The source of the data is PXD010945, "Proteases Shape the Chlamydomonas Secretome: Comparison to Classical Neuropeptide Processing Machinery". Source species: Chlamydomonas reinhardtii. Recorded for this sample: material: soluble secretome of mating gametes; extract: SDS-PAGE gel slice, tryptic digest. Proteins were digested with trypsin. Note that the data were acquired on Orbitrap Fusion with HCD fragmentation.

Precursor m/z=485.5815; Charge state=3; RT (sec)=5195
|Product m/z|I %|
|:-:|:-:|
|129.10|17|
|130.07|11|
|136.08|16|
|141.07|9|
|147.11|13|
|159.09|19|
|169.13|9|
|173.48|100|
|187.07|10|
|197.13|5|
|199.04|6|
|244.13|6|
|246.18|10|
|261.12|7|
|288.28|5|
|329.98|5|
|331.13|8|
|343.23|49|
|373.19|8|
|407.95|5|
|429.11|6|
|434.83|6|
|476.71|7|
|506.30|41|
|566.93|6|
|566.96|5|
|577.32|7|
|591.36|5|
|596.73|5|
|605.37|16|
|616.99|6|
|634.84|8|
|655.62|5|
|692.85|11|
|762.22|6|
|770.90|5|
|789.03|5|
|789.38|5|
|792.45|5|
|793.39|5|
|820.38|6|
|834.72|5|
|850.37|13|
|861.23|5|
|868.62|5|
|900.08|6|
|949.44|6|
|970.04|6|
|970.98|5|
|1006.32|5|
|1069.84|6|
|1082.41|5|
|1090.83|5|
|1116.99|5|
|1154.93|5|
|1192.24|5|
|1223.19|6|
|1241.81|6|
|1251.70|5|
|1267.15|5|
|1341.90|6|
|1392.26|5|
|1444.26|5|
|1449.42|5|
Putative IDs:
#1 ADDKFSWVYPVK: 0.99
Mods: none
Precursor mass error: -1.0 ppm
Explained intensity: 37%
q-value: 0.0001
Taxon: Chlamydomonas reinhardtii
Residues whose order the peaks leave open: A1-D2, K4-W7
Annotated peaks:
y3	343.23
y4	506.30
immonium W	159.09
y1-H2O	129.10
y5	605.37
immonium Y	136.08
y1	147.11
b7	850.37
b2	187.07
y2	246.18
y10^2+	634.84
SWV internal	373.19
y9^2+	577.32
b8	949.44